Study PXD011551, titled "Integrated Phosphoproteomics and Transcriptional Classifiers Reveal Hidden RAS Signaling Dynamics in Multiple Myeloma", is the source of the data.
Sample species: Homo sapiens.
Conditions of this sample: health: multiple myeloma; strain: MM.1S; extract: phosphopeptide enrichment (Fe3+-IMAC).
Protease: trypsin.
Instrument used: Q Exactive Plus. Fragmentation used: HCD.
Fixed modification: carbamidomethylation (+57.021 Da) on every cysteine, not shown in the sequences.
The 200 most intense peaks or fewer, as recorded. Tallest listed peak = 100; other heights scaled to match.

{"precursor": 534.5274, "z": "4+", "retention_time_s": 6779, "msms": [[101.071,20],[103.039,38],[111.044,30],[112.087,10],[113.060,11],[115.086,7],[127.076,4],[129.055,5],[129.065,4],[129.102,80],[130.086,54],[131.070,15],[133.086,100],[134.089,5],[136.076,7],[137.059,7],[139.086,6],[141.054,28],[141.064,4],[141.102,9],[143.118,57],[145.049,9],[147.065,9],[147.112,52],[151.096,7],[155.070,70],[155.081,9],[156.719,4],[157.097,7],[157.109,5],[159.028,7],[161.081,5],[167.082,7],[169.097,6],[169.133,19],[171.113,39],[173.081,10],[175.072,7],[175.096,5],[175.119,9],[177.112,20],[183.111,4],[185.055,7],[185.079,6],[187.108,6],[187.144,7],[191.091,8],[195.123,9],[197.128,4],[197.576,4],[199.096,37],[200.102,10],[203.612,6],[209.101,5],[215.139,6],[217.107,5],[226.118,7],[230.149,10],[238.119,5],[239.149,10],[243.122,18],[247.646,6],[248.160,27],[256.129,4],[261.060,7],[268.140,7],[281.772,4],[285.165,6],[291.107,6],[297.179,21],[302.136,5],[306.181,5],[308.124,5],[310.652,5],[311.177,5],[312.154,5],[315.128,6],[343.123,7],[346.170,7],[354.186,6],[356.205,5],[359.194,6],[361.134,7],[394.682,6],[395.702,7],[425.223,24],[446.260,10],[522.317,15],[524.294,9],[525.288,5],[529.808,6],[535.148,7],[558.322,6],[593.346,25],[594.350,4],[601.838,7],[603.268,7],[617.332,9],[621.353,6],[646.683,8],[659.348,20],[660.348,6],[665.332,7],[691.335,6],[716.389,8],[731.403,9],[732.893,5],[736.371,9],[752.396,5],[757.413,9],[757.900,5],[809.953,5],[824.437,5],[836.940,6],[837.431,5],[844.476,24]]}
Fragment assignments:
mz,ion
147.112,y1
248.160,y2
446.260,y4
731.403,y6
529.808,y9++
558.322,y10++
601.838,y11++
659.348,y12++
757.413,y14++
171.113,b2
129.102,y1-H2O
130.086,y1-NH3
230.149,y2-H2O
524.294,b5-H3PO4
311.177,b6-H3PO4++
143.118,a2
302.136,int VDS
312.154,int PVD
356.205,int AQR
359.194,int SGTI
361.134,int DSGT
101.071,immonium Q
112.087,immonium R-NH3
Possible identities: {"VAQRS[+79.9663]PVDSGTILREPTTK": 0.99}
Modified residues: phosphorylation on S5
Elemental formula: C87H152N27O33P
Error: +1.0 ppm
Matched intensity: 32%
Bonds covered: 10 of 18
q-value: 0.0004
Neutral mass: 2134.080 Da
Stretches of unproven order: V1-A2, Q3-S5, P6-V7, T11-L13, R14-E15, P16-T17